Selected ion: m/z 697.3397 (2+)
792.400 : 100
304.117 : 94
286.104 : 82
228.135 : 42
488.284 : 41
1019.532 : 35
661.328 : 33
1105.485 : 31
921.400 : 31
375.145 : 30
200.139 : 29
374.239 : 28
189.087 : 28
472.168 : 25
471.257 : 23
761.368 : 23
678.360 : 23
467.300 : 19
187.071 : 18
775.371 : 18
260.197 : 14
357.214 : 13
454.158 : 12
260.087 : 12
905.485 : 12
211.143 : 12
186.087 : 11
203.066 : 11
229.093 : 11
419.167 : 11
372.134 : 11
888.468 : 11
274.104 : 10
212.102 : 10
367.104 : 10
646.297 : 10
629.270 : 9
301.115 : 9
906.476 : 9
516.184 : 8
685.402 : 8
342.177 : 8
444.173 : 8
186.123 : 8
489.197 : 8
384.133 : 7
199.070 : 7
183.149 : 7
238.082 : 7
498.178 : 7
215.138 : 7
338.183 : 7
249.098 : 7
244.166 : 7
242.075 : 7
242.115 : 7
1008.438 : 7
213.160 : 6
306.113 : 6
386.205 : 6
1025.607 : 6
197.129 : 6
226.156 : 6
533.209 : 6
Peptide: TSDANINW[+3.9949]NNLK (confidence 90%)
Modifications: oxidation to kynurenine on W8; Theoretical neutral mass: 1392.6634 Da; Precursor mass error: +1.1 ppm; Matched intensity: 69%; Backbone bonds with an ion: 9 of 11; Protein: Serotransferrin (TF, Q29443); Protein's organism: Bos taurus; Precursor neutral mass: 1392.665 Da; Stretches of unproven order: T1-S2, L11-K12
What each peak is: y(6) at 792.400, b(3) at 304.117, b(3)-H2O at 286.104, int NI at 228.135, y(4) at 488.284, y(8) at 1019.532, y(5)-NH3 at 661.328, b(4) at 375.145, int NI-CO at 200.139, y(3) at 374.239, b(2) at 189.087, b(5)-NH3 at 472.168, y(4)-NH3 at 471.257, y(5) at 678.360, int DA at 187.071, y(6)-NH3 at 775.371, y(2) at 260.197, y(3)-NH3 at 357.214, y(7) at 905.485, int AN at 186.087, int SD at 203.066, int NN at 229.093, int NW[+3.9949]N at 419.167, y(7)-NH3 at 888.468, int SDA at 274.104, int DAN at 301.115, int NIN at 342.177, b(5) at 489.197, int NW[+3.9949]NN at 533.209

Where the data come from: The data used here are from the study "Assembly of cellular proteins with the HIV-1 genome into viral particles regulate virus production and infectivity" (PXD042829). The biological material was derived from Homo sapiens. Conditions of this sample: strain: SupT1; material: Flag immunoprecipitate from cell lysate. The digest was prepared with trypsin. Data were collected on Q Exactive. Fragment m/z values are singly charged equivalents where a charge could be assigned, and as recorded otherwise.